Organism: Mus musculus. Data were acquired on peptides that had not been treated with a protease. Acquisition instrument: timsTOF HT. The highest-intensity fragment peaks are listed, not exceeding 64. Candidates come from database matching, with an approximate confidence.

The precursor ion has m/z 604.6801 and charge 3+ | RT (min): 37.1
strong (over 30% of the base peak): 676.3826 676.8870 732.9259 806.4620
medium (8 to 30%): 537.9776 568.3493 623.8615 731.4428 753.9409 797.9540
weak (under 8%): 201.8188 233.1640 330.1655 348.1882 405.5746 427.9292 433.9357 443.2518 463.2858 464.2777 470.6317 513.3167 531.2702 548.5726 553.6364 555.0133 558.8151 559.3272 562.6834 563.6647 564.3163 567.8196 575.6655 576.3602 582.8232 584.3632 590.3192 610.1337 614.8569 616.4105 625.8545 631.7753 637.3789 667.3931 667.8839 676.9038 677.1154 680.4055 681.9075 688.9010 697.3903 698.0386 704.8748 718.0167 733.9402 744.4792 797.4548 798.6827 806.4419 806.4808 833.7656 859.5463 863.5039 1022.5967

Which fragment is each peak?
y5 (616.41) | y6 +D (731.44) | y7 +K (859.55) | y8 +Y (1022.60) | y9 2+ +L (568.35) | y10 2+ +D (625.85) | y11 2+ +T (676.38) | y12 2+ +L (732.93) | y13 2+ +F (806.46) | y13 3+ (537.98) | b3 +SLF (348.19) | b13 2+ (797.45) | y13-NH3 2+ (797.95) | int LTD (330.17) | int LTDL (443.25) | int DRKL (513.32) | y11 2+ isotope (676.89)

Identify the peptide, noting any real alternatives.
1. SLFLTDLYKDRKLLS [99%]